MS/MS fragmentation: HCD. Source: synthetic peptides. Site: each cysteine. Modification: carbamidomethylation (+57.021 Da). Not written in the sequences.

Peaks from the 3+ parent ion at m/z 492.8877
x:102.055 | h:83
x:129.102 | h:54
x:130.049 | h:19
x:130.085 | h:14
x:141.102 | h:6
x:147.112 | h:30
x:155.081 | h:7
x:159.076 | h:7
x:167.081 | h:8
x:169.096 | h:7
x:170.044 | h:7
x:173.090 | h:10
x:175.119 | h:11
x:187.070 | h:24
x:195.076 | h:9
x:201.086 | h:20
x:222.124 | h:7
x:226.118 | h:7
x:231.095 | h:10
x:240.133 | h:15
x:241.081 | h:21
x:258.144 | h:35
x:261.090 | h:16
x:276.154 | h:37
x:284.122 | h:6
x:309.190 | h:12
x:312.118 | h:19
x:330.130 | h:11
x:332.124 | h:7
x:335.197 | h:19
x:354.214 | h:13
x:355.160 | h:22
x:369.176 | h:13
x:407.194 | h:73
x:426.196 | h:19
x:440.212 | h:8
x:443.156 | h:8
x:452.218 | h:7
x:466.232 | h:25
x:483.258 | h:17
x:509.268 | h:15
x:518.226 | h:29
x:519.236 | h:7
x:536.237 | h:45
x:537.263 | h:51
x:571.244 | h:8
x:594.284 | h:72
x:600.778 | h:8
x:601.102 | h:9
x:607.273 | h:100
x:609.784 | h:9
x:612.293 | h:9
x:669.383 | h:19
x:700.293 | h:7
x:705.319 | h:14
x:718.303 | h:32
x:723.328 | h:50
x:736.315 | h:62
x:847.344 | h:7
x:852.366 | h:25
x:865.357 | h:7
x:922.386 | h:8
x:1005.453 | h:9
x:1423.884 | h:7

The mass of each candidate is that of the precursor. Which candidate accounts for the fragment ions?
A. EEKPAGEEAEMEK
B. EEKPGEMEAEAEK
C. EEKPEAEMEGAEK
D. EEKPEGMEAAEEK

A

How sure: very strong, 99%
Fragment assignments:
a(1)	102.055
y(1)-H2O	129.102
y(1)-NH3	130.085
int(PA-CO)	141.102
y(1)	147.112
int(GE-CO)	159.076
int(PA)	169.096
int(EA-CO)	173.090
int(GE)	187.070
int(EA)	201.086
int(PAG)	226.118
a(2)	231.095
b(2)-H2O	241.081
y(2)-H2O	258.144
int(EM)	261.090
y(2)	276.154
int(EEA-H2O)	312.118
int(EEA)	330.130
int(AEM)	332.124
int(KPAG)	354.214
int(PAGE)	355.160
b(3)-H2O	369.176
y(3)	407.194
b(4)-H2O	466.232
y(4)-H2O	518.226
y(4)	536.237
b(5)-H2O	537.263
b(6)-H2O	594.284
y(11)-H2O++	600.778
y(5)	607.273
y(11)++	609.784
b(6)	612.293
y(6)-H2O	718.303
b(7)-H2O	723.328
y(6)	736.315
y(7)-H2O	847.344
b(8)-H2O	852.366
y(7)	865.357
y(8)	922.386